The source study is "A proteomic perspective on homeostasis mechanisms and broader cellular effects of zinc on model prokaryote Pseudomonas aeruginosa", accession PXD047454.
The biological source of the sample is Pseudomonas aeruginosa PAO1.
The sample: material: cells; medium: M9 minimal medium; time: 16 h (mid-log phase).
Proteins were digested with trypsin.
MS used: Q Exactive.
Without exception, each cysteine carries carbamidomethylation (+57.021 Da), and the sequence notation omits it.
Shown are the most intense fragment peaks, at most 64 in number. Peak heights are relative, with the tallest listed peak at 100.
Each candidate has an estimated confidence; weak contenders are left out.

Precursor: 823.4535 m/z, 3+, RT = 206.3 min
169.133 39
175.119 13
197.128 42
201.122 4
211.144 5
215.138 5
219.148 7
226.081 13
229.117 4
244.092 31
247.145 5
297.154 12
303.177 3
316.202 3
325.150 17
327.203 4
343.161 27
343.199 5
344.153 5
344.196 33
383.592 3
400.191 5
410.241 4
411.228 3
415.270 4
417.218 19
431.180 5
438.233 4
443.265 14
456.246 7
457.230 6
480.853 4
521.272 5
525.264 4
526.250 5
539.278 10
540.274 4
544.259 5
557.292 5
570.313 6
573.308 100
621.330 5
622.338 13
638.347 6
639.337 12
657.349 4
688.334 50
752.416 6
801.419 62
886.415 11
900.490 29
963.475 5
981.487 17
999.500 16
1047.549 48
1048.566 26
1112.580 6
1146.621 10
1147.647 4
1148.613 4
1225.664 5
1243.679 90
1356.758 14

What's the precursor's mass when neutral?
Multiplying (m/z − 1.00728) by 3 gives a neutral mass of 2467.339 Da.

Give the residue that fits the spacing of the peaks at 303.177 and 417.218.
The difference is 114.041, which corresponds to asparagine (N), residue mass 114.043.

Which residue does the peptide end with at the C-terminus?
R, that is, arginine.

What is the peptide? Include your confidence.
1) ENVLTVDDLILPVFVLDGVNQR (99%)

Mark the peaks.
169.133: internal PV-CO
175.119: y1
197.128: internal PV
201.122: internal TV
211.144: internal LP
215.138: internal LT
219.148: internal VF-CO
226.081: b2-H2O
229.117: internal DL
244.092: b2
247.145: internal VF
303.177: y2
325.150: b3-H2O
327.203: internal NVL
343.161: b3
344.196: internal PVF
400.191: y3-NH3
417.218: y3
438.233: b4-H2O
443.265: internal PVFV
456.246: b4
457.230: internal DDLI
539.278: b5-H2O
557.292: b5
573.308: y5
622.338: y11++
638.347: b6-H2O
639.337: b6-NH3
688.334: y6
801.419: y7
886.415: b8
900.490: y8
981.487: b9-H2O
999.500: b9
1047.549: y9
1112.580: b10
1146.621: y10
1225.664: b11
1243.679: y11
1356.758: y12